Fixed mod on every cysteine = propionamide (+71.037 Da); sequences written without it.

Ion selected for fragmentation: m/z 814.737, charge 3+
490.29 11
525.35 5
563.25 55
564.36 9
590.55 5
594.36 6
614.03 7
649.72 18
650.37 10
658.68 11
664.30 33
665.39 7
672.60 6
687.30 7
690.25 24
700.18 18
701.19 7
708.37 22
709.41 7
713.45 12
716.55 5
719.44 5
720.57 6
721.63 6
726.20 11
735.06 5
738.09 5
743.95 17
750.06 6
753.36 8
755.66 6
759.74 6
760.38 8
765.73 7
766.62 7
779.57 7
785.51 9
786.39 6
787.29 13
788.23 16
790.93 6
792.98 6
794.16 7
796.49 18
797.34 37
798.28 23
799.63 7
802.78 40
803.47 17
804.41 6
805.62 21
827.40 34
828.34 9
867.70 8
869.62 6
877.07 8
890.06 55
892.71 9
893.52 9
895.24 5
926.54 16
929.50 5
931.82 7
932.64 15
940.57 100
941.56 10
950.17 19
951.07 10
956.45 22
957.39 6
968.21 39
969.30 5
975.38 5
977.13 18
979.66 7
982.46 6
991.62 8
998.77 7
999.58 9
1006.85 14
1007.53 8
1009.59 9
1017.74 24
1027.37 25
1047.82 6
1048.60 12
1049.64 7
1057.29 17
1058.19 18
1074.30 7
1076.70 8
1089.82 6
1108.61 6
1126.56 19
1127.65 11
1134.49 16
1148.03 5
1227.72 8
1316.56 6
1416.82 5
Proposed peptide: YNLVAENPQSTVVAEYTPQYR
Assignment confidence: very high
Molecular formula: C109H164N28O36; Calculated monoisotopic mass: 2441.1863 Da; Matched intensity: 39%; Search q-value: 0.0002; Measured neutral mass: 2441.189 Da; Residues the ladder does not order: Y1-V4, A5-E6, N7-V12, P18-Y20
Interpreted peaks:
b4 490.29
y4 563.25
y4+i 564.36
y5 664.30
y5+i 665.39
b6 690.25
b13(2+) 708.37
b14(2+) 743.95
b7-NH3 787.29
y6 827.40
y6+i 828.34
y15(2+) 877.07
b16(2+) 890.06
b17(2+) 940.57
y7 956.45
y7+i 957.39
y17(2+) 977.13
y8 1027.37
y9 1126.56
y9+i 1127.65
b20(2+) 1134.49
b12 1316.56

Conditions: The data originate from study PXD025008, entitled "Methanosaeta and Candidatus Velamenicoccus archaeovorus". Sample details: run type: fraction series; organism: Methanosaeta and Candidatus Velamenicoccus archaeovorus (enrichment culture); material: cells; medium: methanogenic medium with limonene as carbon source; extract: 10 000 S pellet (10kS cells); fraction: gel slice 02. Digestion: trypsin. Setup: LTQ Orbitrap Velos, CID. Fragment masses are of low resolution, good to about 0.5 m/z.